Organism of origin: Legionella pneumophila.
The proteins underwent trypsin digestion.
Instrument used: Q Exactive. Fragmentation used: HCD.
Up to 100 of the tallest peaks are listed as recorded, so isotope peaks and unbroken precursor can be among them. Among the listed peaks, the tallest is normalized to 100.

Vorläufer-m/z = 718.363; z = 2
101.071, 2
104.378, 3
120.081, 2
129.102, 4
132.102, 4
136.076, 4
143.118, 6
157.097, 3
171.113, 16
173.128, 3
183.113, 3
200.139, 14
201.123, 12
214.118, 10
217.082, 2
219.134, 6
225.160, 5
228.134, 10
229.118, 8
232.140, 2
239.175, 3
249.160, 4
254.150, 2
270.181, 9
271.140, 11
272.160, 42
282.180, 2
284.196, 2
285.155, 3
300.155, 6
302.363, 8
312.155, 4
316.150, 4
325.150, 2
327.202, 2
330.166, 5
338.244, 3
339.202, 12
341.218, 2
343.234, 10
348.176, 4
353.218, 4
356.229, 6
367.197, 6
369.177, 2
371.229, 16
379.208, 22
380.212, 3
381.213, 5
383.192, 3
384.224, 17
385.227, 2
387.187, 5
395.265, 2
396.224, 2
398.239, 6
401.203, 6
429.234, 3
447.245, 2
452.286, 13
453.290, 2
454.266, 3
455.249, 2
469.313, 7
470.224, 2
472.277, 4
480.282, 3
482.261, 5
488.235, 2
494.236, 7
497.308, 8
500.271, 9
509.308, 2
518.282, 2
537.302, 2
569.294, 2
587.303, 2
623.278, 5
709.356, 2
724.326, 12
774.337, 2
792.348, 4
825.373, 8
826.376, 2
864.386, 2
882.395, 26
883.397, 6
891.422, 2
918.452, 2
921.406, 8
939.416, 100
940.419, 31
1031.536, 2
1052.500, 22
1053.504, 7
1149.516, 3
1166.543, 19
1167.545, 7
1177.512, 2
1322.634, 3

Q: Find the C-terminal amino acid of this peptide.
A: Phenylalanine, i.e. F.

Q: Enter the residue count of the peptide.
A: Number of residues: 14.

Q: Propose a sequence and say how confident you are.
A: LGVNLGGTTEDGRF
Confidence in the match: confident
Competing matches: none close

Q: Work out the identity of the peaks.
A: 379.21: y(3) +GRF; 494.24: y(4) +D; 623.28: y(5) +E; 724.33: y(6) +T; 825.37: y(7) +T; 882.40: y(8) +G; 939.42: y(9) +G; 1052.50: y(10) +L; 1166.54: y(11) +N; 1322.63: y(13) +GV; 171.11: b(2) +LG; 270.18: b(3) +V; 384.22: b(4) +N; 497.31: b(5) +L; 864.39: y(8)-H2O; 921.41: y(9)-H2O; 1149.52: y(11)-NH3; 367.20: b(4)-NH3; 480.28: b(5)-NH3; 537.30: b(6)-NH3; 143.12: a(2); 356.23: a(4); 469.31: a(5); 709.36: precursor-H2O^2; 129.10: GV-CO internal; 157.10: GV internal; 200.14: NL-CO internal; 214.12: VN internal; 228.13: NL internal; 271.14: GVN internal; 285.16: NLG internal; 327.20: VNL internal; 120.08: imm F; 380.21: y(3) M+1; 385.23: b(4) M+1; 826.38: y(7) M+1; 883.40: y(8) M+1; 940.42: y(9) M+1; 1053.50: y(10) M+1; 1167.55: y(11) M+1

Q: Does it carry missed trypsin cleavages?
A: The sequence shows 1: after R13.

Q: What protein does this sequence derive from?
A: NADH-quinone oxidoreductase subunit E (nuoE, A0A129CM09), residues 114 to 127.

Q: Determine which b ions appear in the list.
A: b2, b3, b4 and b5.

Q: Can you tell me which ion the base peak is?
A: m/z 939.416 is labelled y(9), which refers to the last 9 residues (GGTTEDGRF), charge 1+.